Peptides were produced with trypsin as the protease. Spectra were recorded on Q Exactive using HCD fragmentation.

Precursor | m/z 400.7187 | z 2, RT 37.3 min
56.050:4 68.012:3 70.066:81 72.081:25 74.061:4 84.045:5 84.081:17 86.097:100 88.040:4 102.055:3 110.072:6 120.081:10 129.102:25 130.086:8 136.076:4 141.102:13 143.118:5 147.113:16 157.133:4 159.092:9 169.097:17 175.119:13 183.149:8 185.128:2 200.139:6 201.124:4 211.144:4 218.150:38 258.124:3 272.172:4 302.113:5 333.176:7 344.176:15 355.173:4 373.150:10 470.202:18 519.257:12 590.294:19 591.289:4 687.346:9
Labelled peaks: {"P immonium": 70.066, "K-NH3 immonium": 84.081, "L/I immonium": 86.097, "D immonium": 88.040, "y1-H2O": 129.102, "y1-NH3": 130.086, "internal PA-CO": 141.102, "y1": 147.113, "W immonium": 159.092, "internal PA": 169.097, "a2": 183.149, "y2-H2O": 200.139, "y2-NH3": 201.124, "b2": 211.144, "y2": 218.150, "internal AW": 258.124, "internal WD": 302.113, "y3": 333.176, "y6++": 344.176, "internal AWD": 373.150, "internal PAWD": 470.202, "y4": 519.257, "y5": 590.294, "y6": 687.346}
Peptide call: LPAWDAK (confidence 99%)
Error: +0.0 ppm; Share of listed intensity explained: 82%; Bonds covered: 6 of 6; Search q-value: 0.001; Measured neutral mass: 799.423 Da; Order not fixed by the main ion series: none